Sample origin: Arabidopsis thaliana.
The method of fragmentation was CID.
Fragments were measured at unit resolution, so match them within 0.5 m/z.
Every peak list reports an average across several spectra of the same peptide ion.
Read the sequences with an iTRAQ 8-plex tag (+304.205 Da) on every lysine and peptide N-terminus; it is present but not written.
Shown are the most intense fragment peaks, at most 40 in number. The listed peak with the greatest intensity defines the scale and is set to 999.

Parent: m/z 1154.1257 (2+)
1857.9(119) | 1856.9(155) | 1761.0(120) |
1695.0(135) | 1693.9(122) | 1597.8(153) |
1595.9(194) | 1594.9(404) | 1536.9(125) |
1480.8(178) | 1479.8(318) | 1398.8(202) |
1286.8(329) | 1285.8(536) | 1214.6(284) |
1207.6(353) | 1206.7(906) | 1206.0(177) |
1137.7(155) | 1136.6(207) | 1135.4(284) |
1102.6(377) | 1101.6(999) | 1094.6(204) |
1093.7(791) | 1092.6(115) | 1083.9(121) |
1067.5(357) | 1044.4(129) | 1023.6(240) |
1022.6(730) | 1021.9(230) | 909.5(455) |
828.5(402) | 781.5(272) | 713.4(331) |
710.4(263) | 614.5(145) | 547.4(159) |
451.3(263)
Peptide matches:
* GNAYAQIAIGTDDVYK - 99%
Modified residues: only the fixed ones | Formula: C89[13C]14H163N25[15N]2O32 | Calculated mass: 2306.2368 Da | Share of listed intensity explained: 85% | Bond coverage: 12 of 15
Marked peaks: 451.3 y1+, 547.4 b3+, 614.5 y2+, 710.4 b4+, 713.4 y3+, 781.5 b5+, 828.5 y4+, 909.5 b6+, 1022.6 b7+, 1023.6 b7+ isotope, 1044.4 y6+, 1093.7 b8+, 1094.6 b8+ isotope, 1101.6 y7+, 1102.6 y7+ isotope, 1206.7 b9+, 1207.6 b9+ isotope, 1214.6 y8+, 1285.8 y9+, 1286.8 y9+ isotope, 1398.8 y10+, 1479.8 b12+, 1480.8 b12+ isotope, 1594.9 b13+, 1595.9 b13+ isotope, 1597.8 y12+, 1693.9 b14+, 1695.0 b14+ isotope, 1761.0 y13+, 1856.9 b15+, 1857.9 b15+ isotope